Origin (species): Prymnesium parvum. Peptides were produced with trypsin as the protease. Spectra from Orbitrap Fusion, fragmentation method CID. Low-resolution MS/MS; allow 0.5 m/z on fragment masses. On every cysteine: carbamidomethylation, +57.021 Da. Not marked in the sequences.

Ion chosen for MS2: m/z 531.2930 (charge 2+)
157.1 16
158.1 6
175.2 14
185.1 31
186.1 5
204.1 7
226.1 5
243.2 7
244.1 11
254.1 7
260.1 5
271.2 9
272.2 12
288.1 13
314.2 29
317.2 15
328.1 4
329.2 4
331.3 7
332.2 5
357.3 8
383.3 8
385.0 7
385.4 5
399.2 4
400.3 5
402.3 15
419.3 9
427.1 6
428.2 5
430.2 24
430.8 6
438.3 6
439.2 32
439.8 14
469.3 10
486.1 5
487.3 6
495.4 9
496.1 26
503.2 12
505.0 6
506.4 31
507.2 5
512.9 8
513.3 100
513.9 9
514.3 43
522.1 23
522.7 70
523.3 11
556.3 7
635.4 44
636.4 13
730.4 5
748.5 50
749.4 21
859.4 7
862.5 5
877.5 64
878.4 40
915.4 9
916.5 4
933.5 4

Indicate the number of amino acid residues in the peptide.
Residues: 10.

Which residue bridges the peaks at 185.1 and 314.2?
They sit 129.1 apart, and that matches glutamate (E) (residue mass 129.0).

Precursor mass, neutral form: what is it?
1060.571 Da = 2 × (m/z − 1.00728).

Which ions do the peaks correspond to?
| m/z | ion |
|---|---|
| 332.2 | y3 |
| 419.3 | y4 |
| 506.4 | y5 |
| 635.4 | y6 |
| 748.5 | y7 |
| 877.5 | y8 |
| 439.2 | y8++ |
| 496.1 | y9++ |
| 185.1 | b2 |
| 314.2 | b3 |
| 556.3 | b5 |
| 915.4 | b9 |
| 402.3 | y4-NH3 |
| 859.4 | y8-H2O |
| 430.2 | y8-H2O++ |
| 157.1 | a2 |
| 399.2 | a4 |
| 522.7 | precursor-H2O++ |
| 636.4 | y6 iso1 |
| 749.4 | y7 iso1 |
| 878.4 | y8 iso1 |
| 916.5 | b9 iso1 |

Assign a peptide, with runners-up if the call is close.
{"ALELESSGKK": "confident, 99%"}

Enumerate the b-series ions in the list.
b2, b3, b5 and b9.

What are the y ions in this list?
y3, y4, y5, y6, y7, y8 and y9.

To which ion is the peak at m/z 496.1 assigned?
Ion y9++ is the peak at m/z 496.1: the last 9 residues (LELESSGKK), charge 2+.

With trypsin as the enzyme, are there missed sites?
Missed after K9; count 1.